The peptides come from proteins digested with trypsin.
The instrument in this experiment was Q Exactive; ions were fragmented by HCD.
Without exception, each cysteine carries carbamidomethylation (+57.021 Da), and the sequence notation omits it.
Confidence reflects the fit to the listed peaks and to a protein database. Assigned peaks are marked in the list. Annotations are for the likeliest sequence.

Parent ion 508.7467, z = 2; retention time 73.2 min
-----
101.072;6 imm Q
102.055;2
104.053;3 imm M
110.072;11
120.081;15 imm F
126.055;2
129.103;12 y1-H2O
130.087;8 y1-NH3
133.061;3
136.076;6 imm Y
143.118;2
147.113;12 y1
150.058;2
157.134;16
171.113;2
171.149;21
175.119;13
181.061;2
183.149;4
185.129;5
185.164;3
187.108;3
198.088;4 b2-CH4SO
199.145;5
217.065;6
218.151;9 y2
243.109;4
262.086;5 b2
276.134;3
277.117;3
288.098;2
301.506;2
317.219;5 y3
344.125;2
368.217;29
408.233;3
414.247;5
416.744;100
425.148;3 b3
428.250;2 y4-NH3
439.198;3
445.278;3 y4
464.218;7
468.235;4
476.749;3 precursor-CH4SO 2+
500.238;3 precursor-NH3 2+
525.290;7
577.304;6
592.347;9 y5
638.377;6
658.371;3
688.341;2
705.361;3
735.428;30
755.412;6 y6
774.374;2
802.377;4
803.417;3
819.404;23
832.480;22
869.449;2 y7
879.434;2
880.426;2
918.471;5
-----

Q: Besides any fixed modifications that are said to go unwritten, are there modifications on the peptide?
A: Yes, this peptide carries oxidation on M1.

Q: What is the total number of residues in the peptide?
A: The peptide is 8 residues long.

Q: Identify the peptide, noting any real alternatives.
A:
- M(+15.99)NYFQVAK [near certain]

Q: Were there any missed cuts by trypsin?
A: It has none.

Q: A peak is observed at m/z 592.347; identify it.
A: m/z 592.347, ion y5, the last 5 residues (FQVAK), charge 1+.

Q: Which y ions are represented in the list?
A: y1, y2, y3, y4, y5, y6 and y7.

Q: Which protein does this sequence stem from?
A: Ubiquitin carboxyl-terminal hydrolase 7 (USP7, Q6U7I1, Gallus gallus), residues 817 to 824; it is shared, with other genes numbering 6.